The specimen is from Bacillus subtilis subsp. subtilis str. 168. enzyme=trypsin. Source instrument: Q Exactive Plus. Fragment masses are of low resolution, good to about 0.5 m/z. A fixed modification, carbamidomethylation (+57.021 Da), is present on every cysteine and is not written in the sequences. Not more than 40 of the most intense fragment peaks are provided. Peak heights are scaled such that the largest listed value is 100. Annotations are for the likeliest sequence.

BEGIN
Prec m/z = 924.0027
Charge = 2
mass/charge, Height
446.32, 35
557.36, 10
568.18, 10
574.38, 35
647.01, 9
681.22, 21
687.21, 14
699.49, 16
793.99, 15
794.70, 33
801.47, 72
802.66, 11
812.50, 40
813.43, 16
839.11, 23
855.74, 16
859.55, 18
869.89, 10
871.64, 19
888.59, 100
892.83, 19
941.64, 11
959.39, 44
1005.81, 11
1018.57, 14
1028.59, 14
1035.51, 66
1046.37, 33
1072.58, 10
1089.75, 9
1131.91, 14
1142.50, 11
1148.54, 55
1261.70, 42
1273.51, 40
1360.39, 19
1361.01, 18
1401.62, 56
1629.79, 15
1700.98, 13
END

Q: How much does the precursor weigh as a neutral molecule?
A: Using (m/z − 1.00728) × 2, the mass is 1845.991 Da.

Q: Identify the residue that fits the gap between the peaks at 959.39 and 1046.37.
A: The observed gap, 86.98, agrees with the residue mass of serine (S), 87.03.

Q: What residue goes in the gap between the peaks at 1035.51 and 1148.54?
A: The distance between the peaks is 113.03, which fits the residue mass of leucine or isoleucine (L/I), 113.08.

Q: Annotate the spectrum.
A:
446.32	y4
574.38	y5
687.21	y6
801.47	y7
888.59	y8
1035.51	y9
1148.54	y10
1261.70	y11
1361.01	y12
699.49	b7
812.50	b8
959.39	b9
1046.37	b10
1273.51	b12
1401.62	b13
1629.79	b15
1700.98	b16
557.36	y5-NH3
568.18	b6-H2O
941.64	b9-H2O
1028.59	b10-H2O
1142.50	b11-H2O
681.22	y12++ or b7-H2O
1018.57	y9-NH3 or a10
802.66	y7 M+1
813.43	b8 M+1

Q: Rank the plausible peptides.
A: SGQTIVILFSNIQNNAK
Probability correct: 0.99

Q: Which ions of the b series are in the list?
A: b7, b8, b9, b10, b12, b13, b15 and b16.